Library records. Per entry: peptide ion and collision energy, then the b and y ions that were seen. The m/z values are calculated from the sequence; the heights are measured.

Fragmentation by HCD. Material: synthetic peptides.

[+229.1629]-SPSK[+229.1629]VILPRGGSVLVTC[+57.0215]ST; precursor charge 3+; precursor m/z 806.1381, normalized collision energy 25
120.066(3%) = y1,
207.098(19%) = y2,
317.202(9%) = b1,
367.128(26%) = y3,
468.176(24%) = y4,
535.852(9%) = b6++,
592.394(15%) = b7++,
869.043(11%) = b13++,
925.585(43%) = b14++,
975.119(100%) = b15++,
1025.643(61%) = b16++,
1050.606(12%) = y18++,
1105.658(16%) = b17++

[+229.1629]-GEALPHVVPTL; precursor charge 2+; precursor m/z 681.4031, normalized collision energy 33
233.150(5%) = y2,
330.202(27%) = y3,
416.234(1%) = b2,
417.737(100%) = b6++,
429.271(6%) = y4,
467.271(56%) = b7++,
487.271(3%) = b3,
516.806(22%) = b8++,
600.355(19%) = b4,
697.408(2%) = b5,
834.467(6%) = b6,
933.536(6%) = b7,
1032.604(7%) = b8

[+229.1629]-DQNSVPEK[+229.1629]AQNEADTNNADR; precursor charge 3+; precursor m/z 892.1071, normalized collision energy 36
175.119(93%) = y1,
290.146(5%) = y2,
345.197(47%) = b1,
361.183(7%) = y3,
473.256(19%) = b2,
475.226(7%) = y4,
587.299(25%) = b3,
589.269(7%) = y5,
674.331(70%) = b4,
678.880(33%) = b8++,
690.317(100%) = y6,
714.398(25%) = b9++,
773.399(78%) = b5,
778.428(22%) = b10++,
805.344(11%) = y7,
835.449(16%) = b11++,
838.414(22%) = y13++,
870.452(2%) = b6,
876.381(26%) = y8,
899.970(24%) = b12++,
902.935(3%) = y14++,
935.489(12%) = b13++,
951.461(78%) = y15++,
993.002(53%) = b14++,
999.494(17%) = b7,
1000.995(9%) = y16++,
1005.423(12%) = y9,
1043.526(5%) = b15++,
1044.511(9%) = y17++,
1100.548(7%) = b16++,
1101.533(12%) = y18++,
1119.466(19%) = y10,
1157.569(14%) = b17++,
1165.562(12%) = y19++,
1193.088(2%) = b18++,
1247.525(11%) = y11,
1250.601(37%) = b19++,
1318.562(19%) = y12,
1356.752(1%) = b8,
1675.820(2%) = y13,
1901.915(7%) = y15

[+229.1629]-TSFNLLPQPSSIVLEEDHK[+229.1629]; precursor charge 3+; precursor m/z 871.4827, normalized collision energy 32
257.171(8%) = y2++,
314.684(4%) = y3++,
331.218(2%) = b1,
376.276(17%) = y1,
379.206(3%) = y4++,
418.250(2%) = b2,
443.727(5%) = y5++,
500.269(9%) = y6++,
513.335(32%) = y2,
549.803(9%) = y7++,
565.318(5%) = b3,
606.345(3%) = y8++,
628.362(10%) = y3,
649.861(3%) = y9++,
679.361(30%) = b4,
693.377(2%) = y10++,
741.904(32%) = y11++,
757.404(18%) = y4,
792.445(54%) = b5,
854.459(20%) = y13++,
886.447(21%) = y5,
905.529(100%) = b6,
999.531(21%) = y6,
1098.599(15%) = y7,
1130.641(16%) = b8,
1211.683(2%) = y8,
1298.715(3%) = y9,
1385.747(2%) = y10,
1482.800(9%) = y11,
1707.911(2%) = y13

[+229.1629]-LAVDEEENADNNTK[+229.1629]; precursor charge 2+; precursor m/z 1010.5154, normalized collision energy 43
343.254(100%) = b1,
376.276(39%) = y1,
414.291(94%) = b2,
477.323(23%) = y2,
513.360(24%) = b3,
591.366(11%) = y3,
628.387(54%) = b4,
705.409(19%) = y4,
757.429(16%) = b5,
820.436(6%) = y5,
886.472(12%) = b6,
891.473(4%) = y6,
1005.516(2%) = y7,
1015.515(6%) = b7,
1129.557(5%) = b8,
1200.595(1%) = b9,
1315.621(2%) = b10

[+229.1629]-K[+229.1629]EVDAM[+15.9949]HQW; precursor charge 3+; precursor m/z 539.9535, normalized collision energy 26
205.097(3%) = y1,
294.218(2%) = b1++,
333.156(17%) = y2,
358.739(5%) = b2++,
408.273(2%) = b3++,
465.787(28%) = b4++,
470.215(7%) = y3,
501.305(10%) = b5++,
574.823(57%) = b6++,
643.352(100%) = b7++,
688.287(5%) = y5,
707.382(7%) = b8++,
1148.639(5%) = b6